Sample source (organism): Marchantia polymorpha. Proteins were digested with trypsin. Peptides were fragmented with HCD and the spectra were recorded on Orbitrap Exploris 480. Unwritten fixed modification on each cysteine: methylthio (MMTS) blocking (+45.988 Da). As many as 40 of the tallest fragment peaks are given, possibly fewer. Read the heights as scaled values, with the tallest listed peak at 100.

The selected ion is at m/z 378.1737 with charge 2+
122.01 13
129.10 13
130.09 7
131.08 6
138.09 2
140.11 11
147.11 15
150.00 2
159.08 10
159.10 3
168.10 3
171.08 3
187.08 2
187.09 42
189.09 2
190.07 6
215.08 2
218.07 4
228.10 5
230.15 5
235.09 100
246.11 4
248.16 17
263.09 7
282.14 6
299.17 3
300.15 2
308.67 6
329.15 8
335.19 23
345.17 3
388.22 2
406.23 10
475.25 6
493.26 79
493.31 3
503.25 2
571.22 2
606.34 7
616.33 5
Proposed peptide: CLSASTK
ID confidence: 0.99
PTMs: only the fixed ones; Elemental formula: C29H54N8O11S2; Theoretical neutral mass: 754.3353 Da; Matched intensity: 74%; Specificity: one end was not made by the enzyme; Stretches of unproven order: none
Marked peaks: a1 = 122.01, y1-H2O = 129.10, y1-NH3 = 130.09, SA-CO internal = 131.08, y1 = 147.11, SA internal = 159.08, ST-H2O internal = 171.08, ST internal = 189.09, SAS-H2O internal = 228.10, y2-H2O = 230.15, a2 = 235.09, SAS internal = 246.11, y2 = 248.16, b2 = 263.09, y3 = 335.19, y4-H2O = 388.22, y4 = 406.23, y5-H2O = 475.25, y5 = 493.26, y6 = 606.34